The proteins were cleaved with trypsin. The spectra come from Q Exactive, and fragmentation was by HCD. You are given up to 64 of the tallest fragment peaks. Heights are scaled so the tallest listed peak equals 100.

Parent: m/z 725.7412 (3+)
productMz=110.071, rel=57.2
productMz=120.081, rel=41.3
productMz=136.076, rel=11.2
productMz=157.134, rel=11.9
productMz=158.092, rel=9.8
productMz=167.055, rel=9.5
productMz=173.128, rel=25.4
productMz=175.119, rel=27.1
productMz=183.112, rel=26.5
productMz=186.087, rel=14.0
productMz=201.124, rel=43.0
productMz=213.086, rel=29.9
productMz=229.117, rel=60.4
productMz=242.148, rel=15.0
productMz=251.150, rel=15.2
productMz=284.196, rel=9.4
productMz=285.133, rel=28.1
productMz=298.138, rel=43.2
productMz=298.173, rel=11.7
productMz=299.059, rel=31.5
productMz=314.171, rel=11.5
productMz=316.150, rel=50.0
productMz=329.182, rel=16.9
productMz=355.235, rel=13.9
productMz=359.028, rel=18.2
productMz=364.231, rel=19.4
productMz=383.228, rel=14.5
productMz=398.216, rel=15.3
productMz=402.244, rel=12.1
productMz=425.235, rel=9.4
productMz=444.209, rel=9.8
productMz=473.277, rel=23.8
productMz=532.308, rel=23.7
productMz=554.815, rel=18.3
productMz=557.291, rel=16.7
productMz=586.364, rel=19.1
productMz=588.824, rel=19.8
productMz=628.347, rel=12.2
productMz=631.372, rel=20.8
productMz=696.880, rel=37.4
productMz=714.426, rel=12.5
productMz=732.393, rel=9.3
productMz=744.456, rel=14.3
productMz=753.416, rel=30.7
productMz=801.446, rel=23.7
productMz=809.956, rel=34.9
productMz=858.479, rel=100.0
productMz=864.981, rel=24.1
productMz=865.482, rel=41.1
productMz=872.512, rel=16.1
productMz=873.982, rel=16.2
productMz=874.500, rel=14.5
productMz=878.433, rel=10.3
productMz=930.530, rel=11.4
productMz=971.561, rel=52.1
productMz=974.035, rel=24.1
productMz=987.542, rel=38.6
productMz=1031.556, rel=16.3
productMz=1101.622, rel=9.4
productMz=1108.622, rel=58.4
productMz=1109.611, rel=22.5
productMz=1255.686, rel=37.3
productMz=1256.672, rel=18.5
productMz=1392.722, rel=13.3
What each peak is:
- 175.119: y1+
- 402.244: y3+
- 473.277: y4+
- 586.364: y5+
- 714.426: y6+
- 801.446: y7+
- 858.479: y8+
- 971.561: y9+
- 1108.622: y10+
- 554.815: y10++
- 1255.686: y11+
- 628.347: y11++
- 1392.722: y12+
- 696.880: y12++
- 753.416: y13++
- 809.956: y14++
- 873.982: y15++
- 930.530: y16++
- 974.035: y17++
- 1031.556: y18++
- 229.117: b2+
- 316.150: b3+
- 557.291: b5+
- 158.092: y1-NH3+
- 864.981: y15-H2O++
- 865.482: y15-NH3++
- 298.138: b3-H2O+
- 201.124: a2+
- 186.087: internal-AN
- 242.148: internal-LQ
- 251.150: internal-LH
- 285.133: internal-HF
- 329.182: internal-SLQ
- 355.235: internal-LQL
- 364.231: internal-LLH
- 398.216: internal-LHF
- 444.209: internal-DSLQ
- 110.071: Imm-H
- 120.081: Imm-F
Possible sequences:
1) LDSLQLLHFHLGSQLANIR	0.99
Chemical formula: C98H159N29O27
Theoretical neutral mass: 2174.1960 Da
Precursor mass error: +2.6 ppm
Backbone bonds with an ion: 17 of 18
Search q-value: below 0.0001
Order not fixed by the main ion series: N17-I18